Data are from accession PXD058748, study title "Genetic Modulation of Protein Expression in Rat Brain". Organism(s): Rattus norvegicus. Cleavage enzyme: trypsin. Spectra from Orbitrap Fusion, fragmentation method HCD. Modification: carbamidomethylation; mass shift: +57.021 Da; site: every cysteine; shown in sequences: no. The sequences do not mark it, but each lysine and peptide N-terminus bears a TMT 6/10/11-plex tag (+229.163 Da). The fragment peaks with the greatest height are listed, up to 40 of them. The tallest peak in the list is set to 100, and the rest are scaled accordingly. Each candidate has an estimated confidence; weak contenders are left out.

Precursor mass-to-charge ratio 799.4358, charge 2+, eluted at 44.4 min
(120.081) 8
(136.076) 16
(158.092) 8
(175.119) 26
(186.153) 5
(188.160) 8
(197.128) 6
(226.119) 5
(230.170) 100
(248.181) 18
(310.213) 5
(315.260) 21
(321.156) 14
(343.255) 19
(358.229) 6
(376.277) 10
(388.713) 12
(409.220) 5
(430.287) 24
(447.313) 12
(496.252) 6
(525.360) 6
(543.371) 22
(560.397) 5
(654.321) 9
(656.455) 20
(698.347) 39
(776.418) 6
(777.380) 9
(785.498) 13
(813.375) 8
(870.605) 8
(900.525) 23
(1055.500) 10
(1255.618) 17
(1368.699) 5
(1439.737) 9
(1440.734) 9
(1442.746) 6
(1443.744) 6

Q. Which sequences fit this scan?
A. ISLLEDTTSAYR (99%)

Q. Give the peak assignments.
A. 230.170 (tag ion); 698.347 (y6); 175.119 (y1); 430.287 (b2); 900.525 (b6); 543.371 (b3); 315.260 (a1); 656.455 (b4); 343.255 (b1); 1255.618 (y11); 136.076 (Imm-Y); 321.156 (y2-NH3); 785.498 (b5); 1055.500 (y9); 813.375 (y7); 158.092 (y1-NH3); 496.252 (y4); 525.360 (b3-H2O); 409.220 (y3)